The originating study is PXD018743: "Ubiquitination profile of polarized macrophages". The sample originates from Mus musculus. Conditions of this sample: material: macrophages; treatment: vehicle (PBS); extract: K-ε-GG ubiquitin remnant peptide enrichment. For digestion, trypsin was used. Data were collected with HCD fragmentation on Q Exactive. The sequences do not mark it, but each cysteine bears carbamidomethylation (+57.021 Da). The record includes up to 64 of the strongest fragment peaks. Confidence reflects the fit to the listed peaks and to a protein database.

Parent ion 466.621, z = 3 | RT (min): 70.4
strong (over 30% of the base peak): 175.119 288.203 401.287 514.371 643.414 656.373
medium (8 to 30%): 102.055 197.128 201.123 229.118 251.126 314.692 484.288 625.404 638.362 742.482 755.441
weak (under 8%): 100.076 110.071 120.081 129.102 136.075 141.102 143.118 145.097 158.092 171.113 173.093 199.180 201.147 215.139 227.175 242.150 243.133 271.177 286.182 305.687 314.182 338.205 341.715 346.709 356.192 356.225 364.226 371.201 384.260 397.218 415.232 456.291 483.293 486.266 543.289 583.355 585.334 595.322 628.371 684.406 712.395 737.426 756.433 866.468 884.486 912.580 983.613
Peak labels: 175.119 -> y1, 288.203 -> y2, 401.287 -> y3, 201.147 -> y3^2, 514.371 -> y4, 643.414 -> y5, 742.482 -> y6, 912.580 -> y8, 173.093 -> b2, 415.232 -> b3, 486.266 -> b4, 543.289 -> b5, 656.373 -> b6, 755.441 -> b7, 884.486 -> b8, 158.092 -> y1-NH3, 271.177 -> y2-NH3, 384.260 -> y3-NH3, 625.404 -> y5-H2O, 397.218 -> b3-H2O, 638.362 -> b6-H2O, 737.426 -> b7-H2O, 866.468 -> b8-H2O, 145.097 -> a2, 143.118 -> int. GL-CO, 171.113 -> int. GL, 199.180 -> int. LL-CO, 201.123 -> int. VE-CO, 215.139 -> int. EL-CO, 227.175 -> int. LL, 229.118 -> int. VE, 242.150 -> int. AGL, 243.133 -> int. EL, 314.182 -> int. K(gg)A, 371.201 -> int. K(gg)AG, 484.288 -> int. K(gg)AGL, 102.055 -> imm E
ID: ATK(gg)AGLVELLLR (prob. 99%)
Modifications: a diglycine remnant of ubiquitin on K3
Chemical formula: C62H112N18O18
Calculated mass: 1396.8402 Da
Backbone bonds with an ion: 10 of 11
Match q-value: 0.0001
Measured neutral mass: 1396.841 Da
Residues whose order the peaks leave open: A1-T2